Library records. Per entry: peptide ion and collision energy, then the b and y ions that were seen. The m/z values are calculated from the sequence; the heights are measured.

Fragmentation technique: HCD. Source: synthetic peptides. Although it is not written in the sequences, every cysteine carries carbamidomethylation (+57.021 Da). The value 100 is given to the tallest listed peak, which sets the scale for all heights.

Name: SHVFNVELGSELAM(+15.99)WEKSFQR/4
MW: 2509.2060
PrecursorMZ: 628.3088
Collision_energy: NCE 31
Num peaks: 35
175.1190 16 y1
225.0982 18 b2
293.1426 6 b5++
303.1775 4 y2
324.1666 27 b3
342.6768 5 b6++
407.1981 8 b7++
450.2459 6 y3
471.2350 13 b4
490.7511 4 y7++
492.2509 2 b9++
535.7669 2 b10++
537.2780 21 y4
564.2687 13 y8++
585.2780 60 b5
599.7873 32 y9++
600.2882 27 b11++
656.3293 42 y10++
656.8303 29 b12++
665.3729 17 y5
684.3464 68 b6
720.8506 21 y11++
764.3666 29 y12++
765.8665 4 b14++
792.8774 100 y13++
794.4155 19 y6
813.3890 66 b7
849.4194 47 y14++
913.9407 10 y15++
926.4730 3 b8
980.4948 23 y7
983.4945 3 b9
1127.5303 7 y8
1198.5674 9 y9
1199.5691 5 b11

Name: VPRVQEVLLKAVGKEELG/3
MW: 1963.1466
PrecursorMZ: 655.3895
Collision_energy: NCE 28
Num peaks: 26
189.1234 29 y2
197.1284 10 b2
355.2032 21 b6++
404.7374 34 b7++
461.2794 30 b8++
465.7664 44 y9++
517.8215 10 b9++
522.3084 11 y10++
581.8690 14 b10++
617.3875 79 b11++
628.3846 19 y12++
632.3250 41 y6
666.9218 52 b12++
695.4324 19 b13++
709.3992 54 b6
731.3934 45 y7
759.4799 27 b14++
802.4305 83 y8
808.4676 50 b7
824.0012 22 b15++
888.5225 50 b16++
921.5516 91 b8
930.5255 49 y9
1034.6357 100 b9
1043.6095 15 y10
1156.6936 8 y11

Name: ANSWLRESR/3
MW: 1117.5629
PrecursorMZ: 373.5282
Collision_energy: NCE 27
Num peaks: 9
175.1190 5 y1
186.0873 9 b2
262.1510 22 y2
274.1510 6 y4++
330.6930 30 y5++
391.1936 4 y3
423.7327 17 y6++
467.2487 100 y7++
524.2701 68 y8++

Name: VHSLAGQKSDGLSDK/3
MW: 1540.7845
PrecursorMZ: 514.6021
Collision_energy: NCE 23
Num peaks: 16
147.1128 3 y1
237.1346 31 b2
324.1666 3 b3
425.2193 3 y8++
508.2878 3 b5
512.2645 3 b10++
517.7593 3 y10++
519.2773 5 y5
553.2778 6 y11++
609.8199 6 y12++
634.3043 3 y6
653.3359 100 y13++
693.3679 5 b7
698.3468 5 b14++
721.3363 9 y7
721.8654 6 y14++

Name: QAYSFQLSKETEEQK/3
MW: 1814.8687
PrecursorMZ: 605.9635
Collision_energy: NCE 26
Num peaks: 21
147.1128 6 y1
200.1030 10 b2
275.1714 9 y2
363.1663 6 b3
404.2140 4 y3
446.2245 7 y7++
489.7405 15 y8++
533.2566 5 y4
546.2826 18 y9++
610.3119 27 y10++
634.3043 10 y5
683.8461 55 y11++
727.3621 100 y12++
763.3469 15 y6
771.3596 1 b13++
808.8937 66 y13++
835.3889 2 b14++
844.4123 14 y14++
891.4418 5 y7
978.4738 10 y8
1091.5579 6 y9

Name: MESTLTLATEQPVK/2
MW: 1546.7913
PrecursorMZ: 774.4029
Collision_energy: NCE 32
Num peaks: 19
147.1128 14 y1
246.1812 5 y2
261.0904 66 b2
343.2340 77 y3
348.1224 15 b3
449.1701 6 b4
471.2926 16 y4
562.2542 4 b5
600.3351 13 y5
663.3018 4 b6
701.3828 39 y6
772.4199 74 y7
776.3859 1 b7
885.5040 54 y8
986.5517 100 y9
1099.6357 29 y10
1200.6835 12 y11
1287.7155 33 y12
1416.7581 4 y13

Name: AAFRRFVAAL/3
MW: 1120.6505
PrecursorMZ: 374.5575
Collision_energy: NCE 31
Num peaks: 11
132.1019 52 y1
143.0815 4 b2
203.1390 9 y2
301.6797 15 b5++
424.7481 37 b7++
460.2667 100 b8++
490.2954 4 y8++
495.7852 61 b9++
525.8140 2 y9++
848.4890 4 b7
919.5261 11 b8

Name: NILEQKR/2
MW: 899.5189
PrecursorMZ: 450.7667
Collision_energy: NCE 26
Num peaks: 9
175.1190 4 y1
228.1343 24 b2
303.2139 2 y2
337.2032 16 y5++
341.2183 2 b3
393.7452 11 y6++
431.2725 7 y3
560.3151 30 y4
673.3992 100 y5

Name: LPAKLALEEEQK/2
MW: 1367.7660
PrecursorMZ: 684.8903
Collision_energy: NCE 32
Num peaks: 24
147.1128 24 y1
211.1441 42 b2
275.1714 25 y2
282.1812 20 b3
404.2140 13 y3
410.2762 45 b4
523.3602 21 b5
533.2566 25 y4
544.3033 22 y9++
579.8219 11 y10++
594.3973 27 b6
628.3483 89 y11++
662.2991 29 y5
707.4814 11 b7
775.3832 43 y6
836.5240 7 b8
846.4203 100 y7
959.5044 84 y8
965.5666 6 b9
1087.5994 29 y9
1094.6093 10 b10
1158.6365 39 y10
1222.6677 3 b11
1255.6892 10 y11

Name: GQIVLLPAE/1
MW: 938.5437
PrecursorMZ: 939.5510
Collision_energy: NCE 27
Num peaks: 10
186.0873 11 b2
219.0975 3 y2
299.1714 39 b3
316.1503 41 y3
398.2398 37 b4
429.2344 21 y4
511.3239 100 b5
624.4079 63 b6
721.4607 2 b7
792.4978 2 b8

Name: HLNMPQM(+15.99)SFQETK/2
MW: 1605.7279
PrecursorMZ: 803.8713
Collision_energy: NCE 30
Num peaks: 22
147.1128 13 y1
248.1605 29 y2
251.1503 100 b2
365.1932 29 b3
377.2031 8 y3
478.2099 6 b8++
496.2337 31 b4
505.2617 7 y4
556.2581 2 y9++
593.2864 2 b5
652.3301 7 y5
721.3450 7 b6
739.3621 12 y6
868.3804 4 b7
886.3975 2 y7
955.4124 6 b8
1102.4808 4 b9
1111.5088 28 y9
1242.5493 7 y10
1356.5923 22 y11
1359.5820 4 b11
1469.6763 2 y12